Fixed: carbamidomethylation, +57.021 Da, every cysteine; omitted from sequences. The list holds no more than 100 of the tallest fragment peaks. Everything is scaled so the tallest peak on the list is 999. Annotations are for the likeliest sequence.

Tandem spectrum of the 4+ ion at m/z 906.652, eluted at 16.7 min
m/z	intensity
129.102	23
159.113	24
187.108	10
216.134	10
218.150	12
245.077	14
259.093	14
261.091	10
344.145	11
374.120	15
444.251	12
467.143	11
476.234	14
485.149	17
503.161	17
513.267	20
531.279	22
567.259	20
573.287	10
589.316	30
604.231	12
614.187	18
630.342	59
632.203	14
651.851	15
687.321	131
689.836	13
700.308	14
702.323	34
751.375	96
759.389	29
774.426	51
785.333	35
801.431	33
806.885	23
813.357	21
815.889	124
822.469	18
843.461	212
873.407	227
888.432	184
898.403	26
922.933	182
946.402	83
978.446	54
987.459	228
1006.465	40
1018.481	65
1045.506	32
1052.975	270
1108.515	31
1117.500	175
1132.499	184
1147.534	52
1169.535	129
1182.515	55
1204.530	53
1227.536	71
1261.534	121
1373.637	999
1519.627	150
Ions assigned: 218.150 = y2; 476.234 = y4; 589.316 = y5; 774.426 = y7; 1147.534 = y10; 1373.637 = y12; 687.321 = y12++; 751.375 = y13++; 815.889 = y14++; 873.407 = y15++; 922.933 = y16++; 987.459 = y17++; 1052.975 = y18++; 702.323 = y18+++; 1117.500 = y19++; 187.108 = b2; 531.279 = b5; 630.342 = b6; 759.389 = b7; 888.432 = b8; 1132.499 = b10; 1261.534 = b11; 1519.627 = b13; 129.102 = y1-H2O; 806.885 = y14-H2O++; 978.446 = y17-H2O++; 1108.515 = y19-H2O++; 513.267 = b5-H2O; 159.113 = a2; 216.134 = int SK; 245.077 = int ED; 259.093 = int EE; 261.091 = int EM; 344.145 = int EVD; 374.120 = int EED; 503.161 = int EEED
Rank 1: SVSKEVEEEDEEEMEVDEKPEEDEGKIEEAK (prob. 99%)
Explained intensity: 78% | Cleavages seen: 20 of 30 | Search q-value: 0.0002 | Protein match: Histidine kinase/HSP90-like ATPase domain-containing protein (PPAR00522_LOCUS4346, A0A7S0UNZ3) | Measured neutral mass: 3622.579 Da

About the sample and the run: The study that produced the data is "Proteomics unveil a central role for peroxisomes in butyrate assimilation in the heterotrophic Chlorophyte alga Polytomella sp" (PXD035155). Organism: Polytomella sp. SAG 198.80. The sample: strain: SAG 198.80; material: cells; medium: HBP medium with butyrate (1 gC/L); time: exponential growth phase. Digestion enzyme: trypsin. Spectra from Q Exactive HF.